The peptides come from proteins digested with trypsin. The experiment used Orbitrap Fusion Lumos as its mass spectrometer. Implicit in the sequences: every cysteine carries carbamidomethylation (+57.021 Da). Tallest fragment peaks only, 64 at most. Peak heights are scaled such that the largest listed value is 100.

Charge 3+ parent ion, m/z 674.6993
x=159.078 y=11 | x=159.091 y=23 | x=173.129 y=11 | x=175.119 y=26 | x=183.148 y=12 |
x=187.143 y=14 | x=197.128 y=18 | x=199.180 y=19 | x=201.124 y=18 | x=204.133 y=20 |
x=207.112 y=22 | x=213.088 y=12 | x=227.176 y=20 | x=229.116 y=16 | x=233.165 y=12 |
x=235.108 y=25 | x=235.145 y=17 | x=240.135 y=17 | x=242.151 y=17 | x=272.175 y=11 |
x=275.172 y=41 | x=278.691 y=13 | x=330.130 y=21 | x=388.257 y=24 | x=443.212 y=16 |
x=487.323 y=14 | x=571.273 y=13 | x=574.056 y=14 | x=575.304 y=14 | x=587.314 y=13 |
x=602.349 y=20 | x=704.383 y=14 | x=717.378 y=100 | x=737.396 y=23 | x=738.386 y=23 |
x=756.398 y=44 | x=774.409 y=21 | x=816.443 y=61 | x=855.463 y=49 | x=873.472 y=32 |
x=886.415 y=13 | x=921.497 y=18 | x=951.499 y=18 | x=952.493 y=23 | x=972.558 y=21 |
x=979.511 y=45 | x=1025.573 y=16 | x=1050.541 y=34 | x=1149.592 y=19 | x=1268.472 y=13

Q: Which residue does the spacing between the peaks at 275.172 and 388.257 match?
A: Taking the difference yields 113.085, in agreement with leucine or isoleucine (L/I), residue mass 113.084.

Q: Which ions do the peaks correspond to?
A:
y2 +GK 204.133
y3 +A 275.172
y4 +L 388.257
y5 +V 487.323
y6 +D 602.349
y7 +D 717.378
y8 +V 816.443
y9 +Y 979.511
y10 +A 1050.541
y11 +V 1149.592
y11^2+ 575.304
b2 +LL 227.176
b7 774.409
b8 +V 873.472
b9 +V 972.558
b7-H2O 756.398
b8-H2O 855.463
b10-H2O 1025.573
a2 199.180
internal GT 159.078
internal TV-CO 173.129
internal TV 201.124
internal AY-CO 207.112
internal AY 235.108
internal LAG 242.151
internal VDD 330.130
internal DDVL 443.212

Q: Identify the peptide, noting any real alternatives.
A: LLEM[+15.9949]LGTVVAYVDDVLAGK (secure, 99%)

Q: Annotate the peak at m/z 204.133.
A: mz=204.133; ion=y2; description=the last 2 residues (GK), charge 1+

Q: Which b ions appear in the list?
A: b2, b7, b8 and b9.

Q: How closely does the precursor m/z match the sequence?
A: Calculated m/z 674.6991 implies an error of +0.3 ppm.